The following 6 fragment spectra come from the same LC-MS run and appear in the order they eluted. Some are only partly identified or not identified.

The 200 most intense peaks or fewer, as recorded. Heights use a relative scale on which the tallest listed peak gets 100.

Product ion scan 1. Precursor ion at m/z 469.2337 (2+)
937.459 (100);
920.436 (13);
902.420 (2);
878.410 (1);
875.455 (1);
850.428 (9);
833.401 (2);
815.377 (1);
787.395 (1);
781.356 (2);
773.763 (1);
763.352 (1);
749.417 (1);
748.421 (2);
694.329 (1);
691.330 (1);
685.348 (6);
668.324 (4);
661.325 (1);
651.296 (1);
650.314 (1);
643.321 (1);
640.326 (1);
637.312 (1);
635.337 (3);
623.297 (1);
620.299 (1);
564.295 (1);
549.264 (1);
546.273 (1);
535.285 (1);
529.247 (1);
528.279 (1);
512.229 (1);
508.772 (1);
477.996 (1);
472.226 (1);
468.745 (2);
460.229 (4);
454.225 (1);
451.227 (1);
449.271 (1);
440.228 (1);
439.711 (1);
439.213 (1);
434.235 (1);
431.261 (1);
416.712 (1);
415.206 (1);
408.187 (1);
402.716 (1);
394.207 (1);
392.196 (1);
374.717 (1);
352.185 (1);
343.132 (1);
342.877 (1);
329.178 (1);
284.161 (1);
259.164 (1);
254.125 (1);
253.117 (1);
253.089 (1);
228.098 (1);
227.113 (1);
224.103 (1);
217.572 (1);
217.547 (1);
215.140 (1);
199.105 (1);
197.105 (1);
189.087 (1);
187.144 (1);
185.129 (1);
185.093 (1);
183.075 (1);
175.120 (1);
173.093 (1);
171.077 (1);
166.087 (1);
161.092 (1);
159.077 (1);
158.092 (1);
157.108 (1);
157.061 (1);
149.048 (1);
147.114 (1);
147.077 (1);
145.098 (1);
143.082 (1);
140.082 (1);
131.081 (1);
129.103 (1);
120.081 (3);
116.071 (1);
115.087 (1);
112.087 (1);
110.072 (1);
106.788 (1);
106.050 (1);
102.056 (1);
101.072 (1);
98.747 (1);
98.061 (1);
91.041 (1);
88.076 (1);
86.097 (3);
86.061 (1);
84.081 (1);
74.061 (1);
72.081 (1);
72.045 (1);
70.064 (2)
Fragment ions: 106.050 = y1; 112.087 = imm R-17; 120.081 = imm F; 227.113 = b2-17; 253.117 = y2; 392.196 = y3-17; 415.206 = b5; 416.712 = b9^2+; 460.229 = parent-18^2+; 472.226 = b6; 512.229 = b7-17; 529.247 = b7; 637.312 = y7; 668.324 = b8-17; 685.348 = b8; 694.329 = y8; 763.352 = y9-18; 781.356 = y9; 815.377 = b9-17; 937.459 = parent
Proposed peptide: RSGGGGGRFS
How sure: highly likely
Close rivals: none
Formula: C37H60N16O13
Theoretical neutral mass: 936.4526 Da
Matched intensity: 65%
Cleavages seen: 8 of 9

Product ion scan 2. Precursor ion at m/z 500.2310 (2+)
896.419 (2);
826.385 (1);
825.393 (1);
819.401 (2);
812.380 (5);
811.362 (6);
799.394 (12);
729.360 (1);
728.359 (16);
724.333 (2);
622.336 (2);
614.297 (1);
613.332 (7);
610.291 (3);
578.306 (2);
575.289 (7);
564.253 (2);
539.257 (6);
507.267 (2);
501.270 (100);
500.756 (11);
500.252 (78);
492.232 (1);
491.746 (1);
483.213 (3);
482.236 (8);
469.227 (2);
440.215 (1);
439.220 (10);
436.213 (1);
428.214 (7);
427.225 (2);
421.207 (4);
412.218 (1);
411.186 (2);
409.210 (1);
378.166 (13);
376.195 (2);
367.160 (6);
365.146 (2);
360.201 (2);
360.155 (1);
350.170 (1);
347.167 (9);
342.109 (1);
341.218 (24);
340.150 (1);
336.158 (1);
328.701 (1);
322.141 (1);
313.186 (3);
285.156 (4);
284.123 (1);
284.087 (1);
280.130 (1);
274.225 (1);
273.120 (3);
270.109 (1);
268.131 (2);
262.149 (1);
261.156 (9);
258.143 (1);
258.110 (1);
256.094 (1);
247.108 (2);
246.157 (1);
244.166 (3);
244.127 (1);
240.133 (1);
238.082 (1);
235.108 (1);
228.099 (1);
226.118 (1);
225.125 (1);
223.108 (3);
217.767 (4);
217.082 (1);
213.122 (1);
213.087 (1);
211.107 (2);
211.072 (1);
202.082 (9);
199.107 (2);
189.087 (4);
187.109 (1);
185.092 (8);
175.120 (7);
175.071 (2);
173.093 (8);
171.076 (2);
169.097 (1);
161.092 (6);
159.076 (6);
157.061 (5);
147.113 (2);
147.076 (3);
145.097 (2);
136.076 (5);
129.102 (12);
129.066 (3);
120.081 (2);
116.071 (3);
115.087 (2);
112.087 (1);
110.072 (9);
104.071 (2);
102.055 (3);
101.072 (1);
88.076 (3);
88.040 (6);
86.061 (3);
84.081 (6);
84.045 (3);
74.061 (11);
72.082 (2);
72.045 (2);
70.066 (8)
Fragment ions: 74.061 = a1; 112.087 = imm R-17; 136.076 = imm Y; 161.092 = a2; 171.076 = b2-18; 175.120 = y1; 189.087 = b2; 258.110 = b3-18; 262.149 = y2; 376.195 = y3; 539.257 = y4; 610.291 = y5; 724.333 = y6; 811.362 = y7
Proposed peptide: TSSNAYNSR
How sure: highly likely
Close rivals: none
Formula: C39H62N14O17
Theoretical neutral mass: 998.4417 Da
Matched intensity: 10%
Cleavages seen: 7 of 8

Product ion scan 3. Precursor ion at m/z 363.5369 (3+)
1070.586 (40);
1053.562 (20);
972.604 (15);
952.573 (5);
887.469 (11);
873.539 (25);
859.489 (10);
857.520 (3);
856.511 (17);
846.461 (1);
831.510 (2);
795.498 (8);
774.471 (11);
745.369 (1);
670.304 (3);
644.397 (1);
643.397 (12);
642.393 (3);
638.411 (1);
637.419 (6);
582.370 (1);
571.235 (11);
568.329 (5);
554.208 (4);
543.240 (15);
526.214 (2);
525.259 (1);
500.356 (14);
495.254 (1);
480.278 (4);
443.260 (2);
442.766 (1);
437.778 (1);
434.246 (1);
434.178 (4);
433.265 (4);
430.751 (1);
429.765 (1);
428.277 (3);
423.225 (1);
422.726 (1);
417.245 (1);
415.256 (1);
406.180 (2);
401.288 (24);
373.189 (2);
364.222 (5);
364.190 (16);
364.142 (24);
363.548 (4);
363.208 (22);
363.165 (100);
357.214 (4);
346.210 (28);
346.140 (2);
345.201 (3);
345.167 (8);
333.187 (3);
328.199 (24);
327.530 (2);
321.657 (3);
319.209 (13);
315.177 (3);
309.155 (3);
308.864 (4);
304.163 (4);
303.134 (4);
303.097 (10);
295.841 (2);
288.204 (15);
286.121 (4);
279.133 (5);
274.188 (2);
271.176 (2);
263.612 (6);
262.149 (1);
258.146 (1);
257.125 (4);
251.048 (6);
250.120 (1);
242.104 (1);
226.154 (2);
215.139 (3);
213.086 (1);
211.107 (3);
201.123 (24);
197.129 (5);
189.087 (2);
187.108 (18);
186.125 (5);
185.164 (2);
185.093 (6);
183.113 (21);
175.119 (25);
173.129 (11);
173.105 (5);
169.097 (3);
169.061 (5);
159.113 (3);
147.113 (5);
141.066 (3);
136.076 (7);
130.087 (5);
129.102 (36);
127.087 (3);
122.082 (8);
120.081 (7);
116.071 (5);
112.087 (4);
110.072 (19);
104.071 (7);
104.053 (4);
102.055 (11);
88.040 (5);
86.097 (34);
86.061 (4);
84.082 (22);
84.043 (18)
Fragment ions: 86.097 = imm L/I; 102.055 = a1; 110.072 = imm H; 112.087 = imm R-17; 169.061 = b2-18; 175.119 = y1; 271.176 = y2-17; 286.121 = b5-18^2+; 288.204 = y2; 319.209 = y5^2+; 401.288 = y3; 434.178 = b4-18; 443.260 = y7-17^2+; 480.278 = y8^2+; 500.356 = y4; 571.235 = b5-18; 637.419 = y5; 670.304 = b6-18; 774.471 = y6
Proposed peptide: EGQHHVILR
How sure: almost certain
Close rivals: none
Formula: C47H77N17O13
Theoretical neutral mass: 1087.5887 Da
Matched intensity: 21%
Cleavages seen: 7 of 8

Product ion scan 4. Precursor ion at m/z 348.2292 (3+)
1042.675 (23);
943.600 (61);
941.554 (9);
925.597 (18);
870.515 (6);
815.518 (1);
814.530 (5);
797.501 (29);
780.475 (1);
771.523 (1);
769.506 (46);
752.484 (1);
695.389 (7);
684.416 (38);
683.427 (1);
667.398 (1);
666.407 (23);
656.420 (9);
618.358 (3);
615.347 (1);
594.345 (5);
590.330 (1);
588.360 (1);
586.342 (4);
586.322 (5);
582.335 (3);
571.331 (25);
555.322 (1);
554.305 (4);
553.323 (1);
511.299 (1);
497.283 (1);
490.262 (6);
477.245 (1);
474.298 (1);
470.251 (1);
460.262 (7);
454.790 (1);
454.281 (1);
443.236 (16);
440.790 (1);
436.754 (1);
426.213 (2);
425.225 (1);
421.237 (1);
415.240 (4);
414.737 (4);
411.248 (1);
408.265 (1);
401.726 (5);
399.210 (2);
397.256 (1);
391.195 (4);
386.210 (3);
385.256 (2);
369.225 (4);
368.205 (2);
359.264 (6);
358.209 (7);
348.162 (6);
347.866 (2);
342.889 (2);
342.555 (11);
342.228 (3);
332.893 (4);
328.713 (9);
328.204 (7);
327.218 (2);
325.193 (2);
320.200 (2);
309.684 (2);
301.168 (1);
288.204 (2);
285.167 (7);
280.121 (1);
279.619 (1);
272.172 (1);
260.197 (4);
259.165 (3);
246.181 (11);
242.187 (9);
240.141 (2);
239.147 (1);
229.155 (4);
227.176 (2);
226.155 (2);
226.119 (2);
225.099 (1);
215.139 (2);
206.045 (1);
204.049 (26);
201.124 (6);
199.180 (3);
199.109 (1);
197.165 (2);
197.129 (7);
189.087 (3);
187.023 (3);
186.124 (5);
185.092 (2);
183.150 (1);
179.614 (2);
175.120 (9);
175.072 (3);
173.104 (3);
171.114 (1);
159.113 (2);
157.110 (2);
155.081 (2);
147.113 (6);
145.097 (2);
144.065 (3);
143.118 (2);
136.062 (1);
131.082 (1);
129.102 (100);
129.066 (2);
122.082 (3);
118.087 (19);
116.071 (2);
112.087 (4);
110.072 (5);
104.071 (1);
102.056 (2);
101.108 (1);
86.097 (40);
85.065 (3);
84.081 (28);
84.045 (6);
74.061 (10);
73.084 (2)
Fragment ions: 74.061 = imm T; 84.045 = imm Q-17; 84.081 = imm K-17; 86.097 = imm L/I; 101.108 = imm K; 112.087 = imm R-17; 118.087 = y1; 229.155 = y2-17; 246.181 = y2; 285.167 = b2; 342.228 = parent-18^3+; 342.555 = parent-17^3+; 342.889 = parent-17^3+ iso1; 359.264 = y3; 368.205 = b3-18; 386.210 = b3; 415.240 = a4; 425.225 = b4-18; 426.213 = b4-17; 443.236 = b4; 454.790 = b8-17^2+; 553.323 = b5-18; 554.305 = b5-17; 571.331 = b5; 656.420 = a6; 666.407 = b6-18; 684.416 = b6; 769.506 = a7; 780.475 = b7-17; 797.501 = b7; 925.597 = b8; 1042.675 = parent
Proposed peptide: RQTGKILKV
How sure: highly likely
Close rivals: none
Formula: C46H87N15O12
Theoretical neutral mass: 1041.6659 Da
Matched intensity: 47%
Cleavages seen: 7 of 8

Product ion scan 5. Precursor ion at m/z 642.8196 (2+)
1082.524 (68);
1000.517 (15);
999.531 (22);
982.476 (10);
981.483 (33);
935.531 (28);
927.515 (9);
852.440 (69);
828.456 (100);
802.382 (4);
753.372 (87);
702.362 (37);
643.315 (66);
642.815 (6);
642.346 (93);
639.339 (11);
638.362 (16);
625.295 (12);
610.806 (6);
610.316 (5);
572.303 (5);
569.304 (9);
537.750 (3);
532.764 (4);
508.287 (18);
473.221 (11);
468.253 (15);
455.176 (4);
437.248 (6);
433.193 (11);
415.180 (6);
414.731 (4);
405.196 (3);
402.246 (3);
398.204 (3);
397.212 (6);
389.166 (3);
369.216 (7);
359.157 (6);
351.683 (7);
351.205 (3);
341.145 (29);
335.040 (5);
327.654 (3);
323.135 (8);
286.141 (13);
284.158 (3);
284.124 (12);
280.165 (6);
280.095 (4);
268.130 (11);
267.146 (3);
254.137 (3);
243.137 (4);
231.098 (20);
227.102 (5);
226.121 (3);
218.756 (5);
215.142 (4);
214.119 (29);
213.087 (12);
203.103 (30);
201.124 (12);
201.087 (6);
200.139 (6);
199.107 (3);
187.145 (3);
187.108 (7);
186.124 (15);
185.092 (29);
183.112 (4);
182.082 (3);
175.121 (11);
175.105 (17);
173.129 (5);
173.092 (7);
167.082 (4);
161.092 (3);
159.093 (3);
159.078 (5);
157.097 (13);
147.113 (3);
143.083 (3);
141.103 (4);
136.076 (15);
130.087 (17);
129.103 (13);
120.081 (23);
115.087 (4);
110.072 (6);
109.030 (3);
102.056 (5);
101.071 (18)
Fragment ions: 102.056 = imm E; 136.076 = imm Y; 182.082 = y1; 185.092 = b2-18; 203.103 = b2; 286.141 = b3-18; 405.196 = a4; 415.180 = b4-18; 433.193 = b4; 437.248 = y3; 508.287 = y4; 532.764 = y9-18^2+; 642.815 = parent^2+; 753.372 = y6; 852.440 = y7; 981.483 = y8; 1082.524 = y9
Proposed peptide: TTTEVNMARVY
How sure: almost certain
Close rivals: none
Formula: C54H89N15O19S
Theoretical neutral mass: 1283.6180 Da
Matched intensity: 31%
Cleavages seen: 7 of 10

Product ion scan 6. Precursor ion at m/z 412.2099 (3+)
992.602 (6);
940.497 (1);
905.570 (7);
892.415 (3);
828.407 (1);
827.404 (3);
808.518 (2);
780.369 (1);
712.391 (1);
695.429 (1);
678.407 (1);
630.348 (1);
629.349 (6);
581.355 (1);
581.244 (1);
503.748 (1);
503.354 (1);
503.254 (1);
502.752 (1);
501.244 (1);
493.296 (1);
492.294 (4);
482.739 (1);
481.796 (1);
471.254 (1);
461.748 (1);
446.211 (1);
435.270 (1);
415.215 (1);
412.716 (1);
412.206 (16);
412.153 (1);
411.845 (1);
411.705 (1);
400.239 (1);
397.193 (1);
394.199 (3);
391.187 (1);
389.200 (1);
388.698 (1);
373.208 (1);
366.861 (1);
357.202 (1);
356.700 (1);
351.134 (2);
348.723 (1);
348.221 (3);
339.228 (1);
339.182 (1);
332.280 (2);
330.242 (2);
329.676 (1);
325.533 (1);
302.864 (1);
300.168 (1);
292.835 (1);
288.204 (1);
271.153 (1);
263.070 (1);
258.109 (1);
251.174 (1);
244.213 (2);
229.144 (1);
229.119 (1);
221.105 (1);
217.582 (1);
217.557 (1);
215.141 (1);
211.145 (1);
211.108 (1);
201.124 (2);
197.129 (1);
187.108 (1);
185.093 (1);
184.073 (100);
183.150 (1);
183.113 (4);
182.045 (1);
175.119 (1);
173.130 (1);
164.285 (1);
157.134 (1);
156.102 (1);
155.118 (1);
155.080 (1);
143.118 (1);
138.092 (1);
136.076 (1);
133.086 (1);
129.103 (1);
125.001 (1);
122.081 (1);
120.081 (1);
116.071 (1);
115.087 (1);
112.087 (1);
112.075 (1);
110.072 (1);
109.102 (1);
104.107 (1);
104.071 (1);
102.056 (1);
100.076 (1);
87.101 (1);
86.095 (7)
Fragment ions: nothing assigned
Proposed peptide: not identified

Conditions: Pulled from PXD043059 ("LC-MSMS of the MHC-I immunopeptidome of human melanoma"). Organism of origin: Homo sapiens. Recorded for this sample: extract: MHC class I immunoprecipitated peptides. The spectra come from peptides that were not subjected to protease digestion. Instrument | orbitrap.